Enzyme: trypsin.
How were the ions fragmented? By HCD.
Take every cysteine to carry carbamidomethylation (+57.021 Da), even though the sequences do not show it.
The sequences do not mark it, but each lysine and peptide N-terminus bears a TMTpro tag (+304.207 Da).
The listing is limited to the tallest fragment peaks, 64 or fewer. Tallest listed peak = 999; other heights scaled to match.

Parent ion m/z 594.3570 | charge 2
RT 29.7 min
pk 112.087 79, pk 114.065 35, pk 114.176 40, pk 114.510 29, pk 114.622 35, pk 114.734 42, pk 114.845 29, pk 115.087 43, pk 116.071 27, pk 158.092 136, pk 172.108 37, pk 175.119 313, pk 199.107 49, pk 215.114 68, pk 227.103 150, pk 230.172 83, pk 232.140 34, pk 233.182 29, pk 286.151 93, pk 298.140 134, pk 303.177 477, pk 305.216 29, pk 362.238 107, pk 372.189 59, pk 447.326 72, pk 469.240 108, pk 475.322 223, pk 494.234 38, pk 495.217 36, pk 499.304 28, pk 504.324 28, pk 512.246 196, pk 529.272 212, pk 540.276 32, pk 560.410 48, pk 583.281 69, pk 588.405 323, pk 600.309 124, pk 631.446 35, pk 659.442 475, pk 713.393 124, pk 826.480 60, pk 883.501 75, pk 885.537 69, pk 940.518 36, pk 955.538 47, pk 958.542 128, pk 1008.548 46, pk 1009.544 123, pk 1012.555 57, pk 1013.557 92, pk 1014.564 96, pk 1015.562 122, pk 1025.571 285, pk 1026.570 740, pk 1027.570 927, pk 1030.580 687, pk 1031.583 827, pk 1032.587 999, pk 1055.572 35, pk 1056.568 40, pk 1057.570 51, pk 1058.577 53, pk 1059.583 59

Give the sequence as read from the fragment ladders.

With a charge of 2+, the precursor at m/z 594.3570 amounts to 1186.699 Da as a neutral molecule.

y series read C-terminus first; origin at water plus a proton (19.018):
y1 175.119: +156.101 = R
y2 232.140: +57.021 = G
y3 303.177: +71.037 = A
y5 529.272: +226.095 = tentatively E + P, order unknown
y6 600.309: +71.037 = A
y7 713.393: +113.084 = L/I
y8 826.480: +113.087 = L/I
Delta mass, final y ion to intact peptide (MH+): 361.23 = G with the terminal +304.21

Starting from a proton (1.007), the b series reads from the N-terminus:
b1 362.238: +361.231 = G with the terminal +304.21
b2 475.322: +113.084 = L/I
b3 588.405: +113.083 = L/I
b4 659.442: +71.037 = A
b6 885.537: +226.095 = tentatively E + P, order unknown
Gap from the last b ion to MH+ - H2O: 284.16 = tentatively Q + R, order unknown

Reading, N- to C-terminus: GLLA[gap 226.095]AGR (unresolved stretches are given as masses). Leu and Ile weigh the same, so both are written L.

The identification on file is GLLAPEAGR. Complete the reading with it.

226.095 Da is PE, whose residues add up to 226.095.
Total: 1186.699 Da calculated, 1186.699 Da from the precursor.

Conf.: high
Labelled peaks: 112.087 imm(R-NH3); 158.092 y1-NH3; 175.119 y1; 215.114 y2-NH3; 232.140 y2; 286.151 y3-NH3; 298.140 int APE; 303.177 y3; 305.216 cleaved tag; 362.238 b1; 447.326 a2; 475.322 b2; 512.246 y5-NH3; 529.272 y5; 560.410 a3; 583.281 y6-NH3; 588.405 b3; 600.309 y6; 631.446 a4; 659.442 b4; 713.393 y7; 826.480 y8; 885.537 b6